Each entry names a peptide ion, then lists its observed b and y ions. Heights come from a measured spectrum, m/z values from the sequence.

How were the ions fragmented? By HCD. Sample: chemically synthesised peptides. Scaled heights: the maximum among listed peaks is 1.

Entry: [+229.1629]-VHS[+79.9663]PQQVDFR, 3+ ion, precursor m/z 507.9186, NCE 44
889.453 : 0.02 (y7)
792.400 : 0.03 (y6)
664.341 : 0.07 (y5)
536.283 : 0.05 (y4)
466.298 : 0.09 (b2)
437.214 : 0.07 (y3)
429.707 : 0.01 (b5^2+)
329.239 : 0.30 (b1)
322.187 : 1.00 (y2)
233.652 : 0.06 (b2^2+)
175.119 : 0.42 (y1)

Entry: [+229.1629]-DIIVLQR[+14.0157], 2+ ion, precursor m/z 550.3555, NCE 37
783.518 : 0.07 (b5)
755.514 : 0.05 (y6)
670.434 : 0.27 (b4)
642.430 : 0.08 (y5)
571.365 : 0.34 (b3)
529.346 : 0.06 (y4)
458.281 : 0.25 (b2)
430.277 : 0.11 (y3)
345.197 : 0.37 (b1)
317.193 : 0.05 (y2)
189.135 : 1.00 (y1)

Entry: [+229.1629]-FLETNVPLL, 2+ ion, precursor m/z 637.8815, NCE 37
933.524 : 0.27 (b6)
834.456 : 1.00 (b5)
720.413 : 0.24 (b4)
619.365 : 0.25 (b3)
490.323 : 0.14 (b2)
441.307 : 0.01 (y4)
377.239 : 0.12 (b1)
342.239 : 0.41 (y3)
245.186 : 0.17 (y2)
132.102 : 0.01 (y1)

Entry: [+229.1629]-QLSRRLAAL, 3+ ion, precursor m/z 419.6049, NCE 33
563.356 : 0.05 (b8^2+)
558.345 : 0.02 (b3)
543.361 : 0.09 (y5)
527.838 : 0.05 (b7^2+)
471.313 : 0.09 (b2)
450.293 : 0.07 (y8^2+)
435.777 : 0.07 (b5^2+)
393.751 : 0.05 (y7^2+)
358.229 : 1.00 (b1)
357.727 : 0.05 (b4^2+)
350.235 : 0.02 (y6^2+)
203.139 : 0.23 (y2)
132.102 : 0.49 (y1)

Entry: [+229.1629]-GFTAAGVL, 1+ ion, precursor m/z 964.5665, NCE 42
833.472 : 0.01 (b7)
734.403 : 0.22 (b6)
677.382 : 0.29 (b5)
606.345 : 0.60 (b4)
535.308 : 0.98 (b3)
434.260 : 0.92 (b2)
287.192 : 1.00 (b1)
231.170 : 0.01 (y2)

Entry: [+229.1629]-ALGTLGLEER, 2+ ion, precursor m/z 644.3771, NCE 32
1113.635 : 0.40 (b9)
987.547 : 0.53 (y9)
984.593 : 0.86 (b8)
874.463 : 0.50 (y8)
855.550 : 0.43 (b7)
817.441 : 0.08 (y7)
742.466 : 0.67 (b6)
716.394 : 0.12 (y6)
685.445 : 0.32 (b5)
603.310 : 0.15 (y5)
572.361 : 0.33 (b4)
546.288 : 0.03 (y4)
471.313 : 0.16 (b3)
433.204 : 0.04 (y3)
414.291 : 0.35 (b2)
304.162 : 1.00 (y2)
301.207 : 0.54 (b1)
175.119 : 0.91 (y1)

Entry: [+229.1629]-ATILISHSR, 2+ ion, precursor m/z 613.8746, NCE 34
1052.630 : 0.32 (b8)
965.598 : 0.10 (b7)
926.542 : 0.80 (y8)
828.539 : 0.66 (b6)
825.494 : 0.33 (y7)
741.507 : 0.64 (b5)
712.410 : 0.52 (y6)
628.423 : 0.84 (b4)
599.326 : 0.32 (y5)
526.819 : 0.34 (b8^2+)
515.339 : 0.51 (b3)
486.242 : 0.30 (y4)
483.303 : 0.15 (b7^2+)
402.255 : 0.40 (b2)
399.210 : 0.12 (y3)
301.207 : 0.84 (b1)
262.151 : 0.16 (y2)
175.119 : 1.00 (y1)

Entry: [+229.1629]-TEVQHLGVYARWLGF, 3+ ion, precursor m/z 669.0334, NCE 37
1318.705 : 0.03 (y11)
1181.647 : 0.18 (y10)
1068.562 : 0.43 (y9)
1011.541 : 0.05 (y8)
912.473 : 0.15 (y7)
824.446 : 0.08 (b5)
749.409 : 0.06 (y6)
742.415 : 0.03 (b11^2+)
687.387 : 1.00 (b4)
678.372 : 0.03 (y5)
559.329 : 0.33 (b3)
547.314 : 0.09 (b8^2+)
497.780 : 0.13 (b7^2+)
469.269 : 0.08 (b6^2+)
460.260 : 0.23 (b2)
412.727 : 0.40 (b5^2+)
331.218 : 0.03 (b1)
223.108 : 0.03 (y2)
166.086 : 0.03 (y1)

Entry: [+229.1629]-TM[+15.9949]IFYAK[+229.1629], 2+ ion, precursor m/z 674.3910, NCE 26
1017.564 : 0.19 (y6)
972.506 : 0.17 (b6)
901.469 : 0.18 (b5)
870.529 : 0.26 (y5)
757.445 : 0.79 (y4)
738.406 : 0.36 (b4)
610.376 : 0.78 (y3)
591.337 : 0.63 (b3)
478.253 : 0.54 (b2)
447.313 : 0.78 (y2)
376.276 : 0.98 (y1)
331.218 : 1.00 (b1)

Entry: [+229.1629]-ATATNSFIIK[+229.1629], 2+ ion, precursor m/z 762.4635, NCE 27
1223.720 : 0.25 (y9)
1148.651 : 0.34 (b9)
1122.672 : 0.20 (y8)
1051.635 : 0.16 (y7)
1035.567 : 0.37 (b8)
950.587 : 0.18 (y6)
922.483 : 0.25 (b7)
836.544 : 0.60 (y5)
775.415 : 0.09 (b6)
749.512 : 0.12 (y4)
688.383 : 0.18 (b5)
602.444 : 0.22 (y3)
574.340 : 0.19 (b4)
489.360 : 0.51 (y2)
473.292 : 0.35 (b3)
402.255 : 0.29 (b2)
376.276 : 1.00 (y1)
301.207 : 0.47 (b1)

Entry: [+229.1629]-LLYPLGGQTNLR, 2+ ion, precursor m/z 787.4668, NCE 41
1231.679 : 0.22 (y11)
1118.595 : 0.24 (y10)
1071.640 : 0.03 (b8)
955.532 : 0.59 (y9)
943.581 : 0.04 (b7)
886.560 : 0.04 (b6)
858.479 : 0.06 (y8)
829.539 : 0.09 (b5)
745.395 : 0.12 (y7)
716.454 : 0.03 (b4)
688.374 : 0.03 (y6)
619.402 : 0.49 (b3)
503.294 : 0.05 (y4)
456.338 : 0.76 (b2)
402.246 : 0.04 (y3)
343.254 : 1.00 (b1)
288.203 : 0.06 (y2)
175.119 : 0.25 (y1)

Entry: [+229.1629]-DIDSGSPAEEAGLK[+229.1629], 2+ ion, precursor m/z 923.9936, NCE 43
1358.627 : 0.02 (b12)
1301.606 : 0.02 (b11)
1274.679 : 0.03 (y11)
1230.569 : 0.05 (b10)
1187.647 : 0.01 (y10)
1130.625 : 0.01 (y9)
1101.526 : 0.06 (b9)
1043.593 : 0.10 (y8)
972.484 : 0.06 (b8)
946.541 : 0.02 (y7)
901.446 : 0.02 (b7)
875.504 : 0.05 (y6)
804.394 : 0.24 (b6)
746.461 : 0.08 (y5)
717.362 : 0.20 (b5)
660.340 : 0.15 (b4)
617.418 : 0.19 (y4)
573.308 : 0.68 (b3)
546.381 : 0.24 (y3)
489.360 : 0.12 (y2)
458.281 : 0.17 (b2)
376.276 : 0.46 (y1)
345.197 : 1.00 (b1)

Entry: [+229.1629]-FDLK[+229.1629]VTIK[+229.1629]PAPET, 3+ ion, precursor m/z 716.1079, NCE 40
1275.808 : 0.07 (b7)
1184.709 : 0.04 (y9)
1162.724 : 0.09 (b6)
1085.640 : 0.06 (y8)
1061.676 : 0.07 (b5)
962.608 : 0.11 (b4)
901.081 : 0.03 (b10^2+)
885.542 : 0.03 (y12^2+)
871.509 : 0.14 (y6)
865.563 : 0.03 (b9^2+)
828.029 : 0.08 (y11^2+)
817.036 : 0.12 (b8^2+)
771.487 : 0.02 (y10^2+)
638.407 : 0.17 (b7^2+)
605.350 : 0.14 (b3)
581.865 : 0.39 (b6^2+)
531.342 : 0.19 (b5^2+)
514.251 : 0.16 (y5)
492.266 : 0.95 (b2)
481.807 : 0.33 (b4^2+)
417.198 : 0.10 (y4)
377.239 : 0.21 (b1)
346.161 : 1.00 (y3)
249.108 : 0.04 (y2)
120.066 : 0.03 (y1)

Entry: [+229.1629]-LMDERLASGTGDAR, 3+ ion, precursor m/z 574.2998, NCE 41
847.427 : 0.04 (y9)
738.372 : 0.13 (b12^2+)
734.343 : 0.06 (y8)
718.364 : 0.03 (b4)
680.858 : 0.02 (b11^2+)
663.306 : 0.06 (y7)
601.824 : 0.01 (b9^2+)
589.322 : 0.29 (b3)
576.274 : 0.04 (y6)
566.789 : 0.15 (y11^2+)
502.268 : 0.03 (y10^2+)
474.295 : 0.07 (b2)
437.736 : 0.04 (b5^2+)
418.204 : 0.01 (y4)
343.254 : 0.09 (b1)
246.156 : 1.00 (y2)
175.119 : 0.18 (y1)